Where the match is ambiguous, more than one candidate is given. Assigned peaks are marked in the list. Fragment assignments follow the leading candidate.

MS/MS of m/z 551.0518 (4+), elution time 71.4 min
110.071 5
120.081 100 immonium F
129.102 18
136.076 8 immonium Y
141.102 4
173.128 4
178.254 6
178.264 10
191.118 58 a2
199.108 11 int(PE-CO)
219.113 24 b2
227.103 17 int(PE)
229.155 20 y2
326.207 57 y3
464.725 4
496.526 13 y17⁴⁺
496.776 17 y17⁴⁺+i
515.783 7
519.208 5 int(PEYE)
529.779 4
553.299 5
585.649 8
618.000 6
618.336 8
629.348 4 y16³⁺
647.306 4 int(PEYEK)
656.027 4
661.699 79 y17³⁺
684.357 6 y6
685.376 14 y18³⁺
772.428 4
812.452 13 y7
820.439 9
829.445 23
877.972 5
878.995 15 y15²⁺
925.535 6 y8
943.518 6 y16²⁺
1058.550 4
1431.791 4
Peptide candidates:
- FAPEYEKIANILKDKDPPI (secure)
Monoisotopic mass: 2200.1780 Da | Error: +0.1 ppm | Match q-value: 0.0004 | Protein match: Protein disulfide-isomerase A4 (PDIA4, P13667) | Residues: 97-115 | Taxon: Homo sapiens

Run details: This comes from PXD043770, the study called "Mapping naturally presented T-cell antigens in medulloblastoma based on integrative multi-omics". Organism of origin: Homo sapiens. Conditions of this sample: material: brain tumor tissue; clinical group: medulloblastoma; extract: HLA class II immunoprecipitation (Tü39 and L243). Take into account that no protease digestion was applied to these peptides. The spectra come from Orbitrap Fusion Lumos, and fragmentation was by HCD.